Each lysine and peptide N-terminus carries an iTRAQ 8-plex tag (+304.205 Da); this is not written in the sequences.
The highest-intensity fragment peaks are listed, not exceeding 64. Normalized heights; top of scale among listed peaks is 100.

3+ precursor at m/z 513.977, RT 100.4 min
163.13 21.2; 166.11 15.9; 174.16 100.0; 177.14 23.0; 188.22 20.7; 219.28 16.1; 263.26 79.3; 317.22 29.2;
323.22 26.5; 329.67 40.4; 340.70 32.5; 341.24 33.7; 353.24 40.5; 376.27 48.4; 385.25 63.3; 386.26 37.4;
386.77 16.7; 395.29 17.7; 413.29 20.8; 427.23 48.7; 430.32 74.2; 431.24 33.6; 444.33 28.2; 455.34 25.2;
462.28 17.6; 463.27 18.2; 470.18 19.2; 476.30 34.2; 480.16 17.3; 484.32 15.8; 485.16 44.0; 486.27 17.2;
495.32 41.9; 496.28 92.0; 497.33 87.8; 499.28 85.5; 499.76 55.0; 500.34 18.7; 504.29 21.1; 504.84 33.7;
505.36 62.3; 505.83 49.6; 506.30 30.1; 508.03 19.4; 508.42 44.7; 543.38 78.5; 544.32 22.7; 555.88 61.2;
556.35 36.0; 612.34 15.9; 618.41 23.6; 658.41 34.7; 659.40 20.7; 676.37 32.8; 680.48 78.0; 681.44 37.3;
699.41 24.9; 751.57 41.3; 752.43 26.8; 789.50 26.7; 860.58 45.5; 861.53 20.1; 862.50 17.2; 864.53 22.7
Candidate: GNISIAHLLAAR
Estimated confidence: 0.99
Modifications: only the fixed ones
Explained intensity: 36%
Bond coverage: 6 of 11
Protein match: Protein FAM98A (Fam98a, Q5FWT1)
Organism: Rattus norvegicus
Neutral mass: 1538.909 Da
Order taken from the database: G1-S4, A10-R12
Marked peaks:
317.22: y3 +AAR
430.32: y4 +L
543.38: y5 +L
680.48: y6 +H
340.70: y6++
751.57: y7 +A
376.27: y7++
864.53: y8 +I
676.37: b4
789.50: b5 +I
860.58: b6 +A
499.28: b7++ +H
555.88: b8++ +L
612.34: b9++ +L
413.29: y4-NH3
658.41: b4-H2O
476.30: b2 or y9++
508.03: precursor-H2O+++
544.32: y5 isotope
681.44: y6 isotope
861.53: b6 isotope

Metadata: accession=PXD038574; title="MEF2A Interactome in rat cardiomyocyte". The specimen is from Rattus norvegicus. The sample: strain: Sprague Dawley; material: primary neonatal cardiomyocytes; treatment: anti-Flag immunoprecipitation; medium: DMEM/F12 with 10% fetal bovine serum; mixed conditions: 3 Flag-MEF2A transfected and 3 non-transfected control IPs. Digested with trypsin. The instrument was Orbitrap Fusion, and the fragmentation method was CID. Fragment m/z values are accurate only to about 0.5.